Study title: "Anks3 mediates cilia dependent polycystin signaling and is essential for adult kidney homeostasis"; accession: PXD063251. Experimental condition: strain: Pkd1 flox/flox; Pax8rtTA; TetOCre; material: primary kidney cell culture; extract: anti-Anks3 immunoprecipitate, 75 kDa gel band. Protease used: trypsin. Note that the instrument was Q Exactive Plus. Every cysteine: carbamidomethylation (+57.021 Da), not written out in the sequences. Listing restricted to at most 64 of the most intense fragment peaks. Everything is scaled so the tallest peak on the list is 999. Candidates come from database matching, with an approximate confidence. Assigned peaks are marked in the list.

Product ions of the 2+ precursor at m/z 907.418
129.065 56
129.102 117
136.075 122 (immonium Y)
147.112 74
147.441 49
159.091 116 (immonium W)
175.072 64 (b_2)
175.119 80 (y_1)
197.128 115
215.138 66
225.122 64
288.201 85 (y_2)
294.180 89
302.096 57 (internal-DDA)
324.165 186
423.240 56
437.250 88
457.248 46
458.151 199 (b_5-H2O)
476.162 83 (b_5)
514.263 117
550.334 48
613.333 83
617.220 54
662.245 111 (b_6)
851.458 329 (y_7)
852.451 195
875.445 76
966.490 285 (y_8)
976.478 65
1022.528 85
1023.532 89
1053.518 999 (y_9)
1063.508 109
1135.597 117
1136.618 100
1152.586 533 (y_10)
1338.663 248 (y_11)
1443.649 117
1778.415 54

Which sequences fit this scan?
SSDDAWVSN[Deamidated]GTYLELR
Match confidence: 95%

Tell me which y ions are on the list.
y1, y2, y7, y8, y9, y10 and y11.

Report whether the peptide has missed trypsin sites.
No.

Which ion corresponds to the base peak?
Ion: y_9. m/z: 1053.518. Corresponds to the last 9 residues (SNGTYLELR), charge 1+.

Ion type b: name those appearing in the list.
b2, b5 and b6.